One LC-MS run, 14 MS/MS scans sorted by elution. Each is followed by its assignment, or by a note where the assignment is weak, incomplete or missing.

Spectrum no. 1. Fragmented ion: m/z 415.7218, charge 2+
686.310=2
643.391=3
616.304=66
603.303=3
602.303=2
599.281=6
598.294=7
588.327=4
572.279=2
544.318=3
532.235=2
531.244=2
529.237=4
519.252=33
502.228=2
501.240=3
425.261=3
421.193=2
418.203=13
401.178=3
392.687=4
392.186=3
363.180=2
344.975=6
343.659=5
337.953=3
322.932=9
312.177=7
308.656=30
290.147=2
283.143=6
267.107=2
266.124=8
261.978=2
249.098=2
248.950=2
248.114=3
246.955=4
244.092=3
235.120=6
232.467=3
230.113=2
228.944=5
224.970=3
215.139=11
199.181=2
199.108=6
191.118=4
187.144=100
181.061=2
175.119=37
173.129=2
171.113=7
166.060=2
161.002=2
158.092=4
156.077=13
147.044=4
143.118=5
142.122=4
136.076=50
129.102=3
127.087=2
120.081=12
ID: TLPTQDR [85%]
Peaks accounted for: 158.092 (y1-NH3); 171.113 (int. PT-CO); 175.119 (y1); 187.144 (a2); 199.108 (int. PT); 215.139 (b2); 230.113 (int. TQ); 244.092 (int. QD); 290.147 (y2); 308.656 (y5²⁺); 401.178 (y3-NH3); 418.203 (y3); 501.240 (y4-H2O); 502.228 (y4-NH3); 519.252 (y4); 598.294 (y5-H2O); 599.281 (y5-NH3); 616.304 (y5)

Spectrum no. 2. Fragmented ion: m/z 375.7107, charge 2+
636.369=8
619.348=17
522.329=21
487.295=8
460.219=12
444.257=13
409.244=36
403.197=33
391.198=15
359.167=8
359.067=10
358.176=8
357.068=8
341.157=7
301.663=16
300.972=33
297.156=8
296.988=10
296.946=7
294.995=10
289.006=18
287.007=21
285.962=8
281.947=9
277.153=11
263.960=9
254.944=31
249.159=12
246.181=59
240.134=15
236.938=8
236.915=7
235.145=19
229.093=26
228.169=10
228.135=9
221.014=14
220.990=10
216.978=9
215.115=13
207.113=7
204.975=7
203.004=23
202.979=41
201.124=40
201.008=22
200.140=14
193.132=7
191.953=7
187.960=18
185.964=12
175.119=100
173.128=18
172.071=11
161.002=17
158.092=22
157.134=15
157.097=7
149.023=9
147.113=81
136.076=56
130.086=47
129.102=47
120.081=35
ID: GGNLYVK [85%]
Peaks accounted for: 129.102 (y1-H2O); 130.086 (y1-NH3); 136.076 (Y immonium); 147.113 (y1); 228.169 (y2-H2O); 229.093 (b3); 246.181 (y2); 391.198 (int. NLY); 409.244 (y3); 522.329 (y4); 619.348 (y5-NH3); 636.369 (y5)

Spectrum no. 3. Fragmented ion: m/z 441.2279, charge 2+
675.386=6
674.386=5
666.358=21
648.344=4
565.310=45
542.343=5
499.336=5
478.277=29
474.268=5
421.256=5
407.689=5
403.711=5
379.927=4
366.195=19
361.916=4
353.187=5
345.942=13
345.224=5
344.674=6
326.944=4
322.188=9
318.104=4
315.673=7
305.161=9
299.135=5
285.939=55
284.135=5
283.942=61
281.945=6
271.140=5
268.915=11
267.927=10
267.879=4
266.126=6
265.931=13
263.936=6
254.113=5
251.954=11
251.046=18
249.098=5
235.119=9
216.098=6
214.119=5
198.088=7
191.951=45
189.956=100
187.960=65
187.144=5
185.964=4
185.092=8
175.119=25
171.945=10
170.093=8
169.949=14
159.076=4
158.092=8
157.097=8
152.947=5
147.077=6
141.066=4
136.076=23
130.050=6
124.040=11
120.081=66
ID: GGTTSGVFR [98%]
Peaks accounted for: 120.081 (F immonium); 158.092 (y1-NH3); 175.119 (y1); 198.088 (b3-H2O); 216.098 (b3); 299.135 (b4-H2O); 305.161 (y2-NH3); 322.188 (y2); 403.711 (y8-H2O²⁺); 421.256 (y3); 478.277 (y4); 565.310 (y5); 648.344 (y6-H2O); 666.358 (y6)

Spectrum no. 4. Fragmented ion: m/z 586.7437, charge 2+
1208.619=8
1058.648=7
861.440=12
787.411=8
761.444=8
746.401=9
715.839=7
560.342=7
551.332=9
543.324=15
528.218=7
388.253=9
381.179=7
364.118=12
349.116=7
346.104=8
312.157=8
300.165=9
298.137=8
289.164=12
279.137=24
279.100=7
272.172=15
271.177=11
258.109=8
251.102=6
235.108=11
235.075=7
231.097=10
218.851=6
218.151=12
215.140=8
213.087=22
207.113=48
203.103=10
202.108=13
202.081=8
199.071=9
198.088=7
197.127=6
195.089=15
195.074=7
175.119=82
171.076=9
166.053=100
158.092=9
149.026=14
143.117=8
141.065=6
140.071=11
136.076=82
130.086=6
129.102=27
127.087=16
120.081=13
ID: unassigned

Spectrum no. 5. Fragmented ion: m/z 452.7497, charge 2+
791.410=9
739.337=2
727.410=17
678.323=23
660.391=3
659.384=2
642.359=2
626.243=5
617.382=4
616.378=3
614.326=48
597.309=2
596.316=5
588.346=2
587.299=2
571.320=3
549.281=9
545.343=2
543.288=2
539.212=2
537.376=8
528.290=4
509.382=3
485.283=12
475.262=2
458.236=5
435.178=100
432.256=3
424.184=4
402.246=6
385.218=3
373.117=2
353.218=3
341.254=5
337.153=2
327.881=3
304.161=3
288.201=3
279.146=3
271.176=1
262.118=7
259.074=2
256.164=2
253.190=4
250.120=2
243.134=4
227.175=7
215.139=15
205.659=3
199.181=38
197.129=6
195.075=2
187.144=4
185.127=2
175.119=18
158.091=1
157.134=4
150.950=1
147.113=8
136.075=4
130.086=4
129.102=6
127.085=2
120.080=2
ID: LLEM[Oxidation]NLR [98%]
Peaks accounted for: 158.091 (y1-NH3); 175.119 (y1); 199.181 (a2); 227.175 (b2); 271.176 (y2-NH3); 288.201 (y2); 385.218 (y3-NH3); 402.246 (y3); 485.283 (y4-CH4SO); 549.281 (y4); 614.326 (y5-CH4SO); 678.323 (y5); 727.410 (y6-CH4SO); 791.410 (y6)

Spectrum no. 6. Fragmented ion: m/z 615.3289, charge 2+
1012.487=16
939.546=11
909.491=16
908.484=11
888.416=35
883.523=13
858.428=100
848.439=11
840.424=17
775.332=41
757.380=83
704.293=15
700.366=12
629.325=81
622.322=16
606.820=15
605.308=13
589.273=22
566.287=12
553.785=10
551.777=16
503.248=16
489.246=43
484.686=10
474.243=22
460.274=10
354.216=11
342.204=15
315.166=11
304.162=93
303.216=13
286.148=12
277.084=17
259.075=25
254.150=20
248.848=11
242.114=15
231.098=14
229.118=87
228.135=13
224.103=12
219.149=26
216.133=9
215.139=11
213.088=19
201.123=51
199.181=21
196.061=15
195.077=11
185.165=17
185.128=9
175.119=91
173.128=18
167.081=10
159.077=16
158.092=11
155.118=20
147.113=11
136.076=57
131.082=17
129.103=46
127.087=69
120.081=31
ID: no confident match

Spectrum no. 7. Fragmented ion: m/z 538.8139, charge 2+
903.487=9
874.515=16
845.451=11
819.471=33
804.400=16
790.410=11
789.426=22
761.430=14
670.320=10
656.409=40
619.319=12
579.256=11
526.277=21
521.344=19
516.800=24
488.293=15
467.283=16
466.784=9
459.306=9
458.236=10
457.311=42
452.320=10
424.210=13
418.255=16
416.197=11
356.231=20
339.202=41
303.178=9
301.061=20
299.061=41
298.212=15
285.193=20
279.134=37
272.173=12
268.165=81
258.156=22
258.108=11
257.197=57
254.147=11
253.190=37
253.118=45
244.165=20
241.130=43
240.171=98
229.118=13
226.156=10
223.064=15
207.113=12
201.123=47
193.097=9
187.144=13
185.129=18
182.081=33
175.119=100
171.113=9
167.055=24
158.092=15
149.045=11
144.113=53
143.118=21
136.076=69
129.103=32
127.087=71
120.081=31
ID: TRYPASLLR [85%]
Peaks accounted for: 136.076 (Y immonium); 158.092 (y1-NH3); 175.119 (y1); 241.130 (b2-NH3); 258.156 (b2); 488.293 (y8²⁺); 656.409 (y6); 761.430 (a7); 789.426 (b7); 819.471 (y7)

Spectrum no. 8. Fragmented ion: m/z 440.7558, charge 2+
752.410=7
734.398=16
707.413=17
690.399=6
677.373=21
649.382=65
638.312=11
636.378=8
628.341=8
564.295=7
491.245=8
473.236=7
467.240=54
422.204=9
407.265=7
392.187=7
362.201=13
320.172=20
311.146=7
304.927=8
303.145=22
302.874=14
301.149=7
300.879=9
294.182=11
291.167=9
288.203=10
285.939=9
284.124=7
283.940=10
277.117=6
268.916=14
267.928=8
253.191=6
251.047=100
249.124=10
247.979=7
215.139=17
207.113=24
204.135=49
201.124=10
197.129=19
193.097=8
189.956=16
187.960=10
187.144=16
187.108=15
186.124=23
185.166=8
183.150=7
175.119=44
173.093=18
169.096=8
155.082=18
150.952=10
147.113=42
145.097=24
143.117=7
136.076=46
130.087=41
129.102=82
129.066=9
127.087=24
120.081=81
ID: YRFPIGK [70%]
Peaks accounted for: 120.081 (F immonium); 129.102 (y1-H2O); 130.087 (y1-NH3); 136.076 (Y immonium); 147.113 (y1); 186.124 (y2-H2O); 187.108 (y2-NH3); 204.135 (y2); 303.145 (b2-NH3); 320.172 (b2); 467.240 (b3); 564.295 (b4); 649.382 (a5); 677.373 (b5); 734.398 (b6)

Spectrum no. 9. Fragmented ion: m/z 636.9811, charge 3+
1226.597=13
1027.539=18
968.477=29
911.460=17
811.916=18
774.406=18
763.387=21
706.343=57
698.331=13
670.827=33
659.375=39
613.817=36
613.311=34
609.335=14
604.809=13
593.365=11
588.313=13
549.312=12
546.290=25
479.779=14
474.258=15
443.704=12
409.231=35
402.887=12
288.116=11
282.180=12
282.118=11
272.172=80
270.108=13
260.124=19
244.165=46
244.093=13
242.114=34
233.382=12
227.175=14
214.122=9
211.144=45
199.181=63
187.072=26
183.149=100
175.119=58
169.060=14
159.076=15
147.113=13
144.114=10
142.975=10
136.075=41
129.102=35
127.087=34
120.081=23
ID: no reliable match

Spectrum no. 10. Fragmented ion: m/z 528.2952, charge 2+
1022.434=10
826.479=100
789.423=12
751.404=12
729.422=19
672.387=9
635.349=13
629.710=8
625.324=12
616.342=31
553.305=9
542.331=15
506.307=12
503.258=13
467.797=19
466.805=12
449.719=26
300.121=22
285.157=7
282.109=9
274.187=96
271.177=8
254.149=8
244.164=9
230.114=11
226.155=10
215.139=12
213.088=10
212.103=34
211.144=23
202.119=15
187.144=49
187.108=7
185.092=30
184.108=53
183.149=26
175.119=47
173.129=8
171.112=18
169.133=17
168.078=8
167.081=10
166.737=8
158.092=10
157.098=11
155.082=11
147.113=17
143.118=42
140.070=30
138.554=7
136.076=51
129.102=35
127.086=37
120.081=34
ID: QTPLLNDVR [95%]
Peaks accounted for: 158.092 (y1-NH3); 175.119 (y1); 202.119 (a2); 212.103 (b2-H2O); 213.088 (b2-NH3); 230.114 (b2); 274.187 (y2); 503.258 (y4); 616.342 (y5); 729.422 (y6); 826.479 (y7)

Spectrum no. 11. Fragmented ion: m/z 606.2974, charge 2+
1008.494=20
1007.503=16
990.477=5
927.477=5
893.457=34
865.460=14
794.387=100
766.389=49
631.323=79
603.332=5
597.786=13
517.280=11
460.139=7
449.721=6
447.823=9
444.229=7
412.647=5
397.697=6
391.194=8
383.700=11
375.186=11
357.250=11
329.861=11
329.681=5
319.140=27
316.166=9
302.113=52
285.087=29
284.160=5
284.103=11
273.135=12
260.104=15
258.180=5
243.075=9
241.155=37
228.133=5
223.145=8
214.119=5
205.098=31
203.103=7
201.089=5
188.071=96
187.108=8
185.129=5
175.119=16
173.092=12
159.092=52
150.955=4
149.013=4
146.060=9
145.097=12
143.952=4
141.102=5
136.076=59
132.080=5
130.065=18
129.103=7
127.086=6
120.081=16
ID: no reliable match

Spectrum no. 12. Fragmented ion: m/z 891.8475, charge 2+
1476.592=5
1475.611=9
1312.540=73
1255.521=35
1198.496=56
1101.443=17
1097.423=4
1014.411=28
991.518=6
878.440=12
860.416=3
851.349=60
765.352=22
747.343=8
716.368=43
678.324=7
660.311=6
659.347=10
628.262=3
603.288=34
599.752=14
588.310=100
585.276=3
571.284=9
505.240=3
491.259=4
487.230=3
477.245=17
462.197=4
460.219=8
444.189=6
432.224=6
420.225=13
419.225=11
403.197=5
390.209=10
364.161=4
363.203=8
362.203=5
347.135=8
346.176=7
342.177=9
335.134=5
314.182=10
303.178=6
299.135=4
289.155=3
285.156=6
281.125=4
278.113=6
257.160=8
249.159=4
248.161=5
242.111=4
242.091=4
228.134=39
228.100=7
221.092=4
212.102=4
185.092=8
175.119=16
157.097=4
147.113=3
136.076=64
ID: no reliable match

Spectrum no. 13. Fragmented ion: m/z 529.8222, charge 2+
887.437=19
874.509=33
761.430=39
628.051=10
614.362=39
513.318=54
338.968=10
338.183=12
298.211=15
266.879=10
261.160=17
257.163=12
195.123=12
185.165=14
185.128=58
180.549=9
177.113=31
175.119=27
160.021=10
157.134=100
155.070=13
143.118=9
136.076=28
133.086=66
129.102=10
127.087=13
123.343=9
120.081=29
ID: AILFTPGIAR [90%]
Peaks accounted for: 120.081 (F immonium); 157.134 (a2); 175.119 (y1); 185.128 (b2); 257.163 (y5²⁺); 261.160 (int. LF); 298.211 (b3); 513.318 (y5); 614.362 (y6); 761.430 (y7); 874.509 (y8)

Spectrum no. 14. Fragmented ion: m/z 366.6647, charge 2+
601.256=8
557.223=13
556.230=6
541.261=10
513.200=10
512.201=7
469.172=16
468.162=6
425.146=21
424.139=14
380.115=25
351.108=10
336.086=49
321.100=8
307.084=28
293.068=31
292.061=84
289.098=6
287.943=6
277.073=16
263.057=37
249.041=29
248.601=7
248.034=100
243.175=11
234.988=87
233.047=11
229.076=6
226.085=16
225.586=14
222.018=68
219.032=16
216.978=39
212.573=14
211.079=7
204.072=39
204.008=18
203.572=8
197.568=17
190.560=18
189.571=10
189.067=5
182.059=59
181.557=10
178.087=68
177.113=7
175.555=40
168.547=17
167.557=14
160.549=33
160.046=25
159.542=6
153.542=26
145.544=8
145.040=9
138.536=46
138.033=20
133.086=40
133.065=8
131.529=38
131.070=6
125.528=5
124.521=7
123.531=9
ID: unidentified

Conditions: The study examines the function and protein binding partners of the bacterial sulfonolipid IOR-1A, an inhibitor of rosette formation in the choanoflagellate Salpingoeca rosetta. Synthetic photoaffinity IOR probes were applied to live cells or lysates of S. rosetta and of the bacteria Algoriphagus machipongonensis and Echinicola pacifica. After UV crosslinking, probe-bound proteins were enriched and identified by chemical proteomics. The protein sample was treated with trypsin for digestion.